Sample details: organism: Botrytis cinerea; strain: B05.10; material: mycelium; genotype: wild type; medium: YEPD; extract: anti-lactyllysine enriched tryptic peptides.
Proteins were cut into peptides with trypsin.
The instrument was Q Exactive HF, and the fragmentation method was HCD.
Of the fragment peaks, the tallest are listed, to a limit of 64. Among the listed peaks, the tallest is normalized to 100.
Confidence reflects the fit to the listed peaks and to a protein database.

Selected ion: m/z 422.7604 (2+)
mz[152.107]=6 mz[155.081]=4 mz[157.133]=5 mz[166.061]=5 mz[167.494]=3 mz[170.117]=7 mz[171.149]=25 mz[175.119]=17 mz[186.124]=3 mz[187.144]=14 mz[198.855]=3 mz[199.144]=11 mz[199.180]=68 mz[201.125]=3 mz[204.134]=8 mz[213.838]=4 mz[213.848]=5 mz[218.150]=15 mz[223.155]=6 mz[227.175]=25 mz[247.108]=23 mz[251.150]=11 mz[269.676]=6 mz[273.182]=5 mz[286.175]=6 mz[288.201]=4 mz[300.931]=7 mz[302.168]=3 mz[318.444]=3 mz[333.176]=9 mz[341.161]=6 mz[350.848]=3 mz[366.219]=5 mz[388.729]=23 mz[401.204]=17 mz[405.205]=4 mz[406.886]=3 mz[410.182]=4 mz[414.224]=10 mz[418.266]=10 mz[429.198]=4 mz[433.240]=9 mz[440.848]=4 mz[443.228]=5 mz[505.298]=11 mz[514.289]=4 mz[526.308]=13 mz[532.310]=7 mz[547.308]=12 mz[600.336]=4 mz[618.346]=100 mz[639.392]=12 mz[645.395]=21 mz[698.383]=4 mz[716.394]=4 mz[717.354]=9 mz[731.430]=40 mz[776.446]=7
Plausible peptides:
1) LLAK[hydroxyisobutyryl]DAK | tentative
2) LLAEAVTK | speculative
More than one peptide fits the precursor and some of the fragments.
Observed mass: 843.506 Da
Peak annotations (best match):
mz[152.107]=6[?] mz[155.081]=4[?] mz[157.133]=5[?] mz[166.061]=5[?] mz[167.494]=3[?] mz[170.117]=7[?] mz[171.149]=25[?] mz[175.119]=17[?] mz[186.124]=3[?] mz[187.144]=14[?] mz[198.855]=3[?] mz[199.144]=11[?] mz[199.180]=68[a2] mz[201.125]=3[y2-NH3] mz[204.134]=8[?] mz[213.838]=4[?] mz[213.848]=5[?] mz[218.150]=15[y2] mz[223.155]=6[?] mz[227.175]=25[b2] mz[247.108]=23[?] mz[251.150]=11[?] mz[269.676]=6[?] mz[273.182]=5[?] mz[286.175]=6[AK[hydroxyisobutyryl] internal] mz[288.201]=4[?] mz[300.931]=7[?] mz[302.168]=3[?] mz[318.444]=3[?] mz[333.176]=9[y3] mz[341.161]=6[?] mz[350.848]=3[?] mz[366.219]=5[y6++] mz[388.729]=23[?] mz[401.204]=17[AK[hydroxyisobutyryl]D internal] mz[405.205]=4[?] mz[406.886]=3[?] mz[410.182]=4[?] mz[414.224]=10[?] mz[418.266]=10[?] mz[429.198]=4[?] mz[433.240]=9[?] mz[440.848]=4[?] mz[443.228]=5[?] mz[505.298]=11[?] mz[514.289]=4[LAK[hydroxyisobutyryl]D internal] mz[526.308]=13[?] mz[532.310]=7[?] mz[547.308]=12[y4] mz[600.336]=4[y5-H2O] mz[618.346]=100[y5] mz[639.392]=12[?] mz[645.395]=21[?] mz[698.383]=4[?] mz[716.394]=4[?] mz[717.354]=9[?] mz[731.430]=40[y6] mz[776.446]=7[?]